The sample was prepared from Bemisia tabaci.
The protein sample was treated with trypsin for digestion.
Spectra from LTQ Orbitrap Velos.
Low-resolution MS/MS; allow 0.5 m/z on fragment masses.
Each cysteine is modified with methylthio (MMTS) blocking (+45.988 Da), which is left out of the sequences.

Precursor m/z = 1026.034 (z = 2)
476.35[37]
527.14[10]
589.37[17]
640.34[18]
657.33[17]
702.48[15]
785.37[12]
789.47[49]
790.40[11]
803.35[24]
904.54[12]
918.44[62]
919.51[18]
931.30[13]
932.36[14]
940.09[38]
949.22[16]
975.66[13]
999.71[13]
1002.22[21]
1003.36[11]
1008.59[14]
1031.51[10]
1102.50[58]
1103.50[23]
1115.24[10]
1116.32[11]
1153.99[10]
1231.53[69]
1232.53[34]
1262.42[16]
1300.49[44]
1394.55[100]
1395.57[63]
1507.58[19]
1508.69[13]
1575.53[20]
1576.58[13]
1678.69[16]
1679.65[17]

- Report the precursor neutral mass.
  2050.053 Da, from (m/z − 1.00728) × 2.

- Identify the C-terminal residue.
  Lysine, symbol K.

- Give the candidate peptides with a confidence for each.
  1. TAAEGNLYEALESLLSLEK: secure

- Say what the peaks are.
  - 476.35: y4
- 527.14: b6-NH3
- 589.37: y5
- 640.34: b7-NH3
- 657.33: b7
- 702.48: y6
- 789.47: y7
- 790.40: y7+i
- 803.35: b8-NH3
- 904.54: y16²⁺
- 918.44: y8
- 919.51: y8+i
- 931.30: b9-H2O
- 932.36: b9-NH3
- 940.09: y17²⁺
- 949.22: b9
- 975.66: y18²⁺
- 1002.22: b10-H2O
- 1031.51: y9
- 1102.50: y10
- 1103.50: y10+i
- 1116.32: b11-NH3
- 1231.53: y11
- 1232.53: y11+i
- 1262.42: b12
- 1394.55: y12
- 1395.57: y12+i
- 1507.58: y13
- 1508.69: y13+i
- 1575.53: b15
- 1576.58: b15+i
- 1678.69: y15
- 1679.65: y15+i

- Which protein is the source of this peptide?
  PCI domain-containing protein (BEMITA_LOCUS4568, A0A9P0A6M9), residues 34 to 52.

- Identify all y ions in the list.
  y4, y5, y6, y7, y8, y9, y10, y11, y12, y13, y15, y16, y17 and y18.

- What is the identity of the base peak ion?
  mz=1394.55; ion=y12; description=the last 12 residues (YEALESLLSLEK), charge 1+